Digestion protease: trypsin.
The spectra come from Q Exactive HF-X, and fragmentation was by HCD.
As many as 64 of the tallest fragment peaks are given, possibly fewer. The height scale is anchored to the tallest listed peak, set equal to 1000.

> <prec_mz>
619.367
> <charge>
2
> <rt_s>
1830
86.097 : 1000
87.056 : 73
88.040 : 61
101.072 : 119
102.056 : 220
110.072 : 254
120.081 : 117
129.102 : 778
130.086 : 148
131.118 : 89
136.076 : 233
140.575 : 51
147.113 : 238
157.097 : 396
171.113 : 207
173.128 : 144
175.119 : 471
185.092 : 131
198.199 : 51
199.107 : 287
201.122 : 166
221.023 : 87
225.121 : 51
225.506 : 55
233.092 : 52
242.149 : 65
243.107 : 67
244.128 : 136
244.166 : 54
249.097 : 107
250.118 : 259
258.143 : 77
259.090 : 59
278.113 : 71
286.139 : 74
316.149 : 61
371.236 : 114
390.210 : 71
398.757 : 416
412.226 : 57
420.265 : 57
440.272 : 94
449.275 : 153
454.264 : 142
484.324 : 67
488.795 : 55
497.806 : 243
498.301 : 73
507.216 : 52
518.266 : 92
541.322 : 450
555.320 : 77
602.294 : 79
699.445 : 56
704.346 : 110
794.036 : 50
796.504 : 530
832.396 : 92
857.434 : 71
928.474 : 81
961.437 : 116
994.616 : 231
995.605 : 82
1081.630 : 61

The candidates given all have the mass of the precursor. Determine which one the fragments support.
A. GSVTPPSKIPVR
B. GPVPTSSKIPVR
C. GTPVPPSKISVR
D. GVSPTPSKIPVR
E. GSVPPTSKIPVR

Answer: D
b and y ions matched in the spectrum: 9 for A, 4 for B, 1 for C, 13 for D and 8 for E.

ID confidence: 0.99
What each peak is:
imm. L/I 86.097
a2 129.102
y7 796.504
y1 175.119
y10++ 541.322
y7++ 398.757
b2 157.097
internal PT 199.107
y9++ 497.806
y9 994.616
internal PT-CO 171.113
y8++ 449.275
b3 244.128
internal SP 185.092
y3 371.236
y8-H2O++ 440.272
internal SPT 286.139
y4 484.324
y10 1081.630
y6 699.445
y9-H2O++ 488.795